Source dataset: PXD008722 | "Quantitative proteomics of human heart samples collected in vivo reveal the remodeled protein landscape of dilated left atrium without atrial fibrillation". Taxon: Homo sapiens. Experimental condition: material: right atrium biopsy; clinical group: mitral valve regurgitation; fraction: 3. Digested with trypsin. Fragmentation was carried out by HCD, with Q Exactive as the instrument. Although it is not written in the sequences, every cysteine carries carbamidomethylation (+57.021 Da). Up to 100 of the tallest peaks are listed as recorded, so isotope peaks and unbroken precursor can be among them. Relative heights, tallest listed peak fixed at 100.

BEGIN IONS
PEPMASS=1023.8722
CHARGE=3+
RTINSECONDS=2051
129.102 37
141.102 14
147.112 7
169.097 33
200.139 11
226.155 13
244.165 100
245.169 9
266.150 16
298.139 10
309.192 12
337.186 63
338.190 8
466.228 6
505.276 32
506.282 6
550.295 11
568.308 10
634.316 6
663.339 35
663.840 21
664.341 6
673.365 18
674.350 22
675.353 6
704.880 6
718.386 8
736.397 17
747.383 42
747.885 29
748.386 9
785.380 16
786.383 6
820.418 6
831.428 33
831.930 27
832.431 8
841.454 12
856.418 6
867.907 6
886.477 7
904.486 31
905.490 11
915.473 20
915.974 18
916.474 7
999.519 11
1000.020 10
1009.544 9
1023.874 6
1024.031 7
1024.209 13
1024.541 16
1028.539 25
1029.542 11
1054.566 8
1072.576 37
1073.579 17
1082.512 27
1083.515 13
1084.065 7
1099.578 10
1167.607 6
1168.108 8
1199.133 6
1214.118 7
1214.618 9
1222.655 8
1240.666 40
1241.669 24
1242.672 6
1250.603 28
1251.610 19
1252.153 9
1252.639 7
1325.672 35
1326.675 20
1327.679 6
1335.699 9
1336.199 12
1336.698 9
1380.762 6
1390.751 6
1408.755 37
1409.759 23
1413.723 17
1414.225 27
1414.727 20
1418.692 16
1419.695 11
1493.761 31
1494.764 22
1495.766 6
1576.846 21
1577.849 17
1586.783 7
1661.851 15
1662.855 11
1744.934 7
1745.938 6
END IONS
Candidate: EAAKPAPAPAPAPAPAPAPAPEAPKEPAFDPK (firm, 99%)
Molecular formula: C142H217N35O41; Theoretical neutral mass: 3068.5971 Da; Precursor error: -0.8 ppm; Explained intensity: 85%; Bond coverage: 14 of 31; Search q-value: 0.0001; From protein: Myosin light chain 4 (MYL4, P12829); Protein's organism: Homo sapiens
Interpreted peaks: 129.102 y1-H2O | 141.102 internal PA-CO | 147.112 y1 | 169.097 internal PA | 200.139 internal AK | 226.155 y2-H2O | 244.165 y2 | 245.169 y2 iso1 | 266.150 internal PAP | 298.139 internal APE | 337.186 internal PAPA | 338.190 internal PAPA iso1 | 466.228 internal PAPEA | 505.276 internal PAPAPA | 506.282 internal PAPAPA iso1 | 550.295 y10++ | 568.308 b6 | 663.339 y12++ | 663.840 y12++ iso1 | 664.341 y12++ iso2 | 674.350 y6 | 675.353 y6 iso1 | 704.880 b16++ | 718.386 b8-H2O | 736.397 b8 | 747.383 y14++ | 747.885 y14++ iso1 | 748.386 y14++ iso2 | 785.380 y7-H2O | 786.383 y7-H2O iso1 | 831.428 y16++ | 831.930 y16++ iso1 | 832.431 y16++ iso2 | 886.477 b10-H2O | 904.486 b10 | 905.490 b10 iso1 | 915.473 y18++ | 915.974 y18++ iso1 | 916.474 y18++ iso2 | 999.519 y20++ | 1000.020 y20++ iso1 | 1023.874 prec+++ | 1024.209 prec+++ iso1 | 1024.541 prec+++ iso2 | 1028.539 y9 | 1029.542 y9 iso1 | 1054.566 b12-H2O | 1072.576 b12 | 1073.579 b12 iso1 | 1099.578 y10 | 1167.607 y24++ | 1168.108 y24++ iso1 | 1222.655 b14-H2O | 1240.666 b14 | 1241.669 b14 iso1 | 1242.672 b14 iso2 | 1325.672 y12 | 1326.675 y12 iso1 | 1327.679 y12 iso2 | 1335.699 y28++ | 1336.199 y28++ iso1 | 1336.698 y28++ iso2 | 1380.762 a16 | 1390.751 b16-H2O | 1408.755 b16 | 1409.759 b16 iso1 | 1413.723 b30++ | 1414.225 b30++ iso1 | 1414.727 b30++ iso2 | 1493.761 y14 | 1494.764 y14 iso1 | 1495.766 y14 iso2 | 1576.846 b18 | 1577.849 b18 iso1 | 1661.851 y16 | 1662.855 y16 iso1 | 1744.934 b20 | 1745.938 b20 iso1